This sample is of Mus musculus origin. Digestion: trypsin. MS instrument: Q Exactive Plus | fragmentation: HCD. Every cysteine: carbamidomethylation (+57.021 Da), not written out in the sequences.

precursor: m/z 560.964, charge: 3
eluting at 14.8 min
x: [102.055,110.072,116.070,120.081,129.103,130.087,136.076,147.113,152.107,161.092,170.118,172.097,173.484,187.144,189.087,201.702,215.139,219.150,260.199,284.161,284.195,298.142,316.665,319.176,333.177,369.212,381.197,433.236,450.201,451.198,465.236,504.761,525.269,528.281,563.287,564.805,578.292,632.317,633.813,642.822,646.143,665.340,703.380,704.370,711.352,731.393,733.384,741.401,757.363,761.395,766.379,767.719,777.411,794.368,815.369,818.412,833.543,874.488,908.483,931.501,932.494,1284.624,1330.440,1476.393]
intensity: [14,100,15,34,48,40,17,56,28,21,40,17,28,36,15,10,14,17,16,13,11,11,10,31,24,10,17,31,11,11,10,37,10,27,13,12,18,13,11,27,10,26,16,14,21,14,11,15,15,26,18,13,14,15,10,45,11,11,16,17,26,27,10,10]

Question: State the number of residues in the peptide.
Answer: Peptide length = 12 residues.

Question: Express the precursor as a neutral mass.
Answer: 1679.870 Da, the result of (m/z minus 1.00728) times 3.

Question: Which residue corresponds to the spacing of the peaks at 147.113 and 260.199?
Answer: Gap 113.086: leucine or isoleucine (L/I), residue mass 113.084.

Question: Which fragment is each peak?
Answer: y1 at 147.11; y2 at 260.20; b4 at 528.28; b5 at 665.34; b5^2+ at 333.18; b6 at 794.37; b7^2+ at 504.76; b8^2+ at 578.29; b9 at 1284.62; b9^2+ at 642.82; b10^2+ at 711.35; y1-H2O at 129.10; y1-NH3 at 130.09; b9-H2O^2+ at 633.81; a1 at 102.06; Imm-H at 110.07; Imm-F at 120.08

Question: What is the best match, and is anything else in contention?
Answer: ERELHEK[hydroxyisobutyryl]FEHLK [0.85]